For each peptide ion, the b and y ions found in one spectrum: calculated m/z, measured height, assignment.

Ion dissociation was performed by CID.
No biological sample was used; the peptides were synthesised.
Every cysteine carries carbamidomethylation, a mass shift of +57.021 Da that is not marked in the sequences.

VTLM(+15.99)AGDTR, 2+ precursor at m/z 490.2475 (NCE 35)
175.119 2.0 = y1
201.123 12.0 = b2
276.167 100.0 = y2
314.207 2.0 = b3
333.647 5.0 = y6^2
390.189 78.0 = y7^2
391.194 28.0 = y3
440.713 26.0 = y8^2
448.215 36.0 = y4
461.243 20.0 = b4
519.252 41.0 = y5
532.280 15.0 = b5
589.301 3.0 = b6
666.288 40.0 = y6
704.328 58.0 = b7
779.372 42.0 = y7
805.376 1.0 = b8
880.419 6.0 = y8

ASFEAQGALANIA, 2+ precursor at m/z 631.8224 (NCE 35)
203.139 4.9 = y2
317.182 9.8 = y3
388.219 26.8 = y4
435.187 24.4 = b4
501.303 97.6 = y5
506.225 19.5 = b5
572.340 19.5 = y6
691.305 12.2 = b7
757.420 24.4 = y8
762.342 100.0 = b8
828.457 29.3 = y9
875.426 56.1 = b9
946.463 36.6 = b10
957.500 7.3 = y10
1060.506 51.2 = b11

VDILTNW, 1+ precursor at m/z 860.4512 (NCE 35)
319.140 9.0 = y2
328.187 10.0 = b3
420.188 24.0 = y3
441.271 9.0 = b4
533.272 19.0 = y4
542.318 35.0 = b5
646.356 14.0 = y5
656.361 100.0 = b6

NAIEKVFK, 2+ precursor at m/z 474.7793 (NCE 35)
147.113 6.6 = y1
186.087 26.2 = b2
294.181 18.0 = y2
299.171 42.6 = b3
382.239 19.7 = y6^2
393.250 13.1 = y3
401.727 6.6 = b7^2
417.758 54.1 = y7^2
428.214 9.8 = b4
521.345 21.3 = y4
556.309 1.6 = b5
650.387 88.5 = y5
655.377 13.1 = b6
763.471 100.0 = y6
802.446 16.4 = b7
834.508 4.9 = y7

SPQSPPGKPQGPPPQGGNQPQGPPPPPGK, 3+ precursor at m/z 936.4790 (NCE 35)
398.240 2.0 = y4
400.183 6.0 = b4
486.269 2.0 = y10^2
495.293 3.0 = y5
592.345 2.0 = y6
689.398 4.0 = y7
740.881 1.0 = b15^2
746.420 4.0 = y8
779.405 5.0 = b8
797.902 4.0 = b17^2
825.423 6.0 = y17^2
854.924 2.0 = b18^2
874.478 12.0 = y9
902.460 10.0 = y19^2
918.953 11.0 = b19^2
971.531 18.0 = y10
1004.516 3.0 = b10
1015.016 17.0 = y21^2
1031.509 2.0 = b21^2
1060.019 2.0 = b22^2
1061.537 3.0 = b11
1079.064 2.0 = y22^2
1099.589 3.0 = y11
1107.574 4.0 = y23^2
1108.546 5.0 = b23^2
1156.101 14.0 = y24^2
1157.072 10.0 = b24^2
1158.590 3.0 = b12
1204.627 100.0 = y25^2
1205.599 51.0 = b25^2
1248.143 26.0 = y26^2
1270.654 1.0 = y13
1327.675 3.0 = y14

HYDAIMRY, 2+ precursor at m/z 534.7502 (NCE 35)
182.081 6.0 = y1
300.642 4.0 = b5^2
301.130 52.0 = b2
338.182 3.0 = y2
416.156 9.0 = b3
444.213 18.0 = b7^2
469.223 9.0 = y3
487.194 5.0 = b4
582.307 9.0 = y4
600.278 6.0 = b5
653.344 31.0 = y5
731.318 4.0 = b6
768.371 100.0 = y6
887.419 9.0 = b7
931.434 47.0 = y7

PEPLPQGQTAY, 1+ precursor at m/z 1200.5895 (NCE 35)
437.239 2.0 = b4
539.246 1.0 = y5
662.351 4.0 = b6
719.372 2.0 = b7
764.357 100.0 = y7
847.431 10.0 = b8
877.441 2.0 = y8
948.479 6.0 = b9
974.494 65.0 = y9
1019.516 18.0 = b10
1103.537 2.0 = y10

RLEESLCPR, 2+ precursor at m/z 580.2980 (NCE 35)
175.119 4.0 = y1
270.192 8.0 = b2
272.172 16.0 = y2
381.184 4.0 = y6^2
399.235 40.0 = b3
432.202 8.0 = y3
528.278 56.0 = b4
545.286 12.0 = y4
615.310 12.0 = b5
632.318 84.0 = y5
728.394 40.0 = b6
761.361 68.0 = y6
888.424 100.0 = b7
890.404 36.0 = y7
985.477 8.0 = b8
1003.488 68.0 = y8